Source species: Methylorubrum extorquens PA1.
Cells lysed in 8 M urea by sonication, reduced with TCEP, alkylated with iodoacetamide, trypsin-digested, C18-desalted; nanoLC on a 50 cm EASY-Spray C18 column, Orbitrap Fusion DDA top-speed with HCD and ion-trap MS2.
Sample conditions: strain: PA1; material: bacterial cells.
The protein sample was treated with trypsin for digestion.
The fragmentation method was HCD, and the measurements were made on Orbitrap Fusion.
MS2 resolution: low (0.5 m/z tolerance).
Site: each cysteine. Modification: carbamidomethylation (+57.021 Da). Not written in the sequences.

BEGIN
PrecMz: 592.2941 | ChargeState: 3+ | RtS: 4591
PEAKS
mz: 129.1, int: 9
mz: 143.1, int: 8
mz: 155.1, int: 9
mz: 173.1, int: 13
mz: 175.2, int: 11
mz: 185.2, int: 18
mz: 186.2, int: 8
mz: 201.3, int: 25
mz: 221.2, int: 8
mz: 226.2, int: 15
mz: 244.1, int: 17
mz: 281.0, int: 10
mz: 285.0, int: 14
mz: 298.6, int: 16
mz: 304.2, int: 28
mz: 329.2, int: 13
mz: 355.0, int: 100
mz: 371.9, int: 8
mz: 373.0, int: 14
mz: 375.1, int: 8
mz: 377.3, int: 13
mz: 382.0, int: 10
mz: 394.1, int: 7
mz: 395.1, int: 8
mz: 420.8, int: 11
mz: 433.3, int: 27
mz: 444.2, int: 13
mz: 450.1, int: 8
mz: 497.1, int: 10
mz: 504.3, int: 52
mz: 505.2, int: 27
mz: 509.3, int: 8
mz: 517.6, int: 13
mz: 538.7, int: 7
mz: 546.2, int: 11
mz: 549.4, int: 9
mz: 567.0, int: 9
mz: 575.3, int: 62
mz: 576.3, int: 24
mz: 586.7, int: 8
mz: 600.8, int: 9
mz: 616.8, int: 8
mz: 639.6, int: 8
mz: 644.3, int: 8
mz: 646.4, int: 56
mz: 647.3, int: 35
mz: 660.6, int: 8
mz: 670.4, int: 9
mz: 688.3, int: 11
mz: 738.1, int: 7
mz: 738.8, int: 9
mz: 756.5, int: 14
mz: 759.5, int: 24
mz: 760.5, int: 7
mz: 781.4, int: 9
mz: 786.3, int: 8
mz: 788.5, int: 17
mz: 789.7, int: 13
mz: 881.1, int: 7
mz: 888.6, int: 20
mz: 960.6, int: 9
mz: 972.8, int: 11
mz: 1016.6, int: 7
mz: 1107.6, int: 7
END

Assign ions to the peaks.
y1 +R at 175.2, y2 +E at 304.2, y3 +E at 433.3, y4 +A at 504.3, y5 +A at 575.3, y6 +A at 646.4, y7 +L at 759.5, y8 +E at 888.6, y13(2+) at 644.3, b2 +AT at 173.1, b4 +AM at 375.1, b10(2+) at 444.2, b11 +E at 1016.6, b13(2+) +LA at 600.8, b2-H2O at 155.1, b3-H2O at 226.2, parent-H2O(3+) at 586.7, y5 isotope at 576.3, y7 isotope at 760.5

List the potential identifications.
  ATAMLGAAEAELAAAEER - confident

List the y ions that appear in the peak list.
y1, y2, y3, y4, y5, y6, y7, y8 and y13.

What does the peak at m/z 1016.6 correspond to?
The ion b11 gives the peak at m/z 1016.6; it corresponds to the first 11 residues (ATAMLGAAEAE), charge 1+.

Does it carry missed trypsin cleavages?
Missed sites: 0.